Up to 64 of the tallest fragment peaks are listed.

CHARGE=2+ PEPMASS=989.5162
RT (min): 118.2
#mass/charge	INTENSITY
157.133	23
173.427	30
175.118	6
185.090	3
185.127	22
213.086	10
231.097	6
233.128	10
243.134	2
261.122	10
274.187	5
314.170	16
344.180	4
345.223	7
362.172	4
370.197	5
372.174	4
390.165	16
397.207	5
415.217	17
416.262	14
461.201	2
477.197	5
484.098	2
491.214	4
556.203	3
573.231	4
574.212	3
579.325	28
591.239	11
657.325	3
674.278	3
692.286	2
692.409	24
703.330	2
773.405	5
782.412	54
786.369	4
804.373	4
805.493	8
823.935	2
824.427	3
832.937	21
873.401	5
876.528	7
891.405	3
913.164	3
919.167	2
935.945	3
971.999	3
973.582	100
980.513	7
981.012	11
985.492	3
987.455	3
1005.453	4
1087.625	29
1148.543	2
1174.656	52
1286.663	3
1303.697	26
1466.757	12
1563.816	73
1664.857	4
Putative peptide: ALETPYESNPALLYAAVR
Conf.: 99%
Molecular formula: C90H140N22O28
Calculated mass: 1977.0207 Da
Precursor error: -1.5 ppm
Share of listed intensity explained: 89%
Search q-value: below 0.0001
Neutral mass: 1977.018 Da
Explained peaks: 175.12 = y1; 274.19 = y2; 345.22 = y3; 416.26 = y4; 579.33 = y5; 692.41 = y6; 805.49 = y7; 876.53 = y8; 973.58 = y9; 1087.63 = y10; 1174.66 = y11; 1303.70 = y12; 1466.76 = y13; 1563.82 = y14; 782.41 = y14++; 1664.86 = y15; 832.94 = y15++; 185.13 = b2; 314.17 = b3; 415.22 = b4; 804.37 = b7; 891.41 = b8; 1005.45 = b9; 1286.66 = y12-NH3; 773.41 = y14-H2O++; 823.94 = y15-H2O++; 824.43 = y15-NH3++; 397.21 = b4-H2O; 657.33 = b6-H2O; 786.37 = b7-H2O; 873.40 = b8-H2O; 157.13 = a2; 980.51 = precursor-H2O++; 981.01 = precursor-NH3++; 213.09 = int ET-H2O; 231.10 = int ET; 233.13 = int PY-CO; 243.13 = int LE; 261.12 = int PY; 344.18 = int LET; 362.17 = int TPY; 390.17 = int PYE; 477.20 = int PYES; 491.21 = int ETPY; 591.24 = int PYESN

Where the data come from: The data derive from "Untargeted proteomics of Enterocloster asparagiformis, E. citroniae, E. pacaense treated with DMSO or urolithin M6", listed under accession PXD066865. Experimental condition: material: cell lysate; treatment: vehicle (DMSO); time: 4 h. Digested with trypsin. The mass spectrometer was Orbitrap Fusion.